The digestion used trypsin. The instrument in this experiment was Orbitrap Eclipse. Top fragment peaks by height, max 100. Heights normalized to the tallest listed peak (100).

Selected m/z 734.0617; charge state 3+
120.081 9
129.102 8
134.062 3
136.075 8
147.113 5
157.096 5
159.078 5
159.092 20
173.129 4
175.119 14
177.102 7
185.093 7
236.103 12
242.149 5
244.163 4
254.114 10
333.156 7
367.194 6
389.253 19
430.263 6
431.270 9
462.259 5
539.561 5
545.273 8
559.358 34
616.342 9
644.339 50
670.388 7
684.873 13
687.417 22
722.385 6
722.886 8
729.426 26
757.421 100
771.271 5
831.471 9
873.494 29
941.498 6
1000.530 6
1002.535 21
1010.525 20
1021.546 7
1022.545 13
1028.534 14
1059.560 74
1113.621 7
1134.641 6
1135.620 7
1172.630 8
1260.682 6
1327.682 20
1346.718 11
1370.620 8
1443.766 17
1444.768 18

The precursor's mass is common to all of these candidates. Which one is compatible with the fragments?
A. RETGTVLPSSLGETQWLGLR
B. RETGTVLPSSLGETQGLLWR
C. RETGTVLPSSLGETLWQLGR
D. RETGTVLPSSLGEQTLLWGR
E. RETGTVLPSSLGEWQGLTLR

Best fit: E

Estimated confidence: 99%
Fragment annotation: 157.096 int PS-CO | 159.078 int TG | 159.092 Imm-W | 175.119 y1 | 185.093 int PS | 389.253 y3 | 462.259 b9-H2O^2 | 545.273 b5 | 559.358 y5 | 616.342 a6 | 644.339 b6 | 670.388 y6-NH3 | 687.417 y6 | 722.385 y13^2 | 722.886 y13^2 isotope | 729.426 a7 | 757.421 b7 | 873.494 y7 | 941.498 b9 | 1002.535 y8 | 1010.525 b10-H2O | 1022.545 y19^2 | 1028.534 b10 | 1059.560 y9 | 1172.630 y10 | 1327.682 b13 | 1346.718 y12 | 1443.766 y13 | 1444.768 y13 isotope